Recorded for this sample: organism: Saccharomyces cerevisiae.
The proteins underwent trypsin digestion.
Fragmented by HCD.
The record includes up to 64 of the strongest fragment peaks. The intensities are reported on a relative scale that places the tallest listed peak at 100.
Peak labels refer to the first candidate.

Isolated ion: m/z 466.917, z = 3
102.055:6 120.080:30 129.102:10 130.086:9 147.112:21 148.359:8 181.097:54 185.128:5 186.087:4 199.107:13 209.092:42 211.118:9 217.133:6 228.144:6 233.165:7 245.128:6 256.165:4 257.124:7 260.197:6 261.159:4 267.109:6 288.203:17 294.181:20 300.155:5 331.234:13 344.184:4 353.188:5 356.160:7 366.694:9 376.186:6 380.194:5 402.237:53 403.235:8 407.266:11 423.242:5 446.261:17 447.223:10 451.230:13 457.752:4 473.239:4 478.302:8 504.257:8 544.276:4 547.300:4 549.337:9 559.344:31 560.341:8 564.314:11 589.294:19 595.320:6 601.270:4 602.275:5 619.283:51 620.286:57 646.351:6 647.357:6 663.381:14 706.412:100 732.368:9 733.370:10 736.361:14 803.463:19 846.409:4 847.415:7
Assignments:
102.06 → a1
120.08 → imm F
267.11 → b2
288.20 → y2
380.19 → b3
451.23 → b4
564.31 → b5
589.29 → y5
663.38 → b6
736.36 → y6
Matches:
1) EHLAIVFGEDIR (confident)
Calculated monoisotopic mass: 1397.7303 Da
Intensity explained: 15%
Observed mass: 1397.729 Da
Residues whose order the peaks leave open: E1-H2, G8-D10, I11-R12